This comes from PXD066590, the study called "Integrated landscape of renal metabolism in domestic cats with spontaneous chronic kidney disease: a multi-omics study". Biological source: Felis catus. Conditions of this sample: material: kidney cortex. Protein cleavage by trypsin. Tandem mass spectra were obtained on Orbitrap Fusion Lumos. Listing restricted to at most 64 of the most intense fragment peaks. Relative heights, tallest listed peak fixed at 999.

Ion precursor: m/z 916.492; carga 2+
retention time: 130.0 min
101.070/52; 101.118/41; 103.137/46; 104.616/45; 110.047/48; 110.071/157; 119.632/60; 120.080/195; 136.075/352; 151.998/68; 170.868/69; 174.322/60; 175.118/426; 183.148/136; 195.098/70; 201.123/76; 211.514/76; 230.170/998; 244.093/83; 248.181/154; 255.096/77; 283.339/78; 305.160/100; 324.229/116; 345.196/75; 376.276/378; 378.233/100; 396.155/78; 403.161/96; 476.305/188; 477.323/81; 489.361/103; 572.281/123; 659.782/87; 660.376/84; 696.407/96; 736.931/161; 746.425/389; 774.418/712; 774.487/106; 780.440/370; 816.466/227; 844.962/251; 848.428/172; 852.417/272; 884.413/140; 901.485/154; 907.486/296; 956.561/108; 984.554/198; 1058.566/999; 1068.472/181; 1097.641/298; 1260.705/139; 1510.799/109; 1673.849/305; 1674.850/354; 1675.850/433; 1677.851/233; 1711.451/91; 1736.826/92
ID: (ac)-TESGK(tmt)PILYSYFR
ID confidence: 0.99
Formula: C83[13C]4H131N18[15N]O24
Calculated mass: 1830.9719 Da
Matched intensity: 56%
Species: Felis catus
Observed mass: 1830.969 Da
Residues whose order the peaks leave open: G4-K5, P6-I7, S10-Y11
Matched peaks: y8 = 1058.566 | whole tag = 230.170 | b5 = 774.418 | y1 = 175.118 | a5 = 746.425 | y11++ = 780.440 | Y immonium = 136.075 | b8 = 1097.641 | precursor-H2O++ = 907.486 | y12++ = 844.962 | b7 = 984.554 | F immonium = 120.080 | y6 = 848.428 | y10++ = 736.931 | b9 = 1260.705 | y4 = 572.281 | int(PIL) = 324.229 | b11 = 1510.799 | a7 = 956.561 | y2-NH3 = 305.160 | b2-H2O = 255.096